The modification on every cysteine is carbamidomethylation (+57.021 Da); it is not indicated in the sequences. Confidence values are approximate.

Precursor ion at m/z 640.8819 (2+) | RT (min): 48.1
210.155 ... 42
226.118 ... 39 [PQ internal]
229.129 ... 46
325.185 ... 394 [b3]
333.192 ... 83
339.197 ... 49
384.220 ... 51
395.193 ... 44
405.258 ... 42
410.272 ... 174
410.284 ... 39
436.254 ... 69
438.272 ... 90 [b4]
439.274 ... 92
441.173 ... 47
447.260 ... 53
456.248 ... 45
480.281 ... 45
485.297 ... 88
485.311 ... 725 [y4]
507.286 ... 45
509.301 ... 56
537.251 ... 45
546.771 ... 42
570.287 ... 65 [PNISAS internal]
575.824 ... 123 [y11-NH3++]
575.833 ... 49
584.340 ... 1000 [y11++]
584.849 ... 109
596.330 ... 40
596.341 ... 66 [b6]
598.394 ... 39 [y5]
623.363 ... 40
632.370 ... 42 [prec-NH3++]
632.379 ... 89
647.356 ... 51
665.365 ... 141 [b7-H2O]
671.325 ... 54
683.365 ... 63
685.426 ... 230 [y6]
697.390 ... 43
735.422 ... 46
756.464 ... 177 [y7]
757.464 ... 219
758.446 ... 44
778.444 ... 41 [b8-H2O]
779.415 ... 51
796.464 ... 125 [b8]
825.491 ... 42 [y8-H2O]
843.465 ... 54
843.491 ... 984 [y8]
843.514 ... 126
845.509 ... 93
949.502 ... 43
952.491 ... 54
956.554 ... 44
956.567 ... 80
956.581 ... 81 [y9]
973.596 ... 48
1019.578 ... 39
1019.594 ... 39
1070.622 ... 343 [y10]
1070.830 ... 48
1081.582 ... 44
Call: LPNISASIPQIK [high]
Mods: none; Monoisotopic mass: 1279.7500 Da; Error: -0.6 ppm; Share of listed intensity explained: 63%; Bond coverage: 8 of 11; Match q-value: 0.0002; Protein's organism: Candidatus Lokiarchaeum; Measured neutral mass: 1279.749 Da; Residues the ladder does not order: P9-K12

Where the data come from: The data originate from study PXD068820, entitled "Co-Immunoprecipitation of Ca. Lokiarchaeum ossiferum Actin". The sample comes from Candidatus Lokiarchaeum ossiferum. The digesting enzyme was trypsin. Measurements were performed with timsTOF HT as the instrument.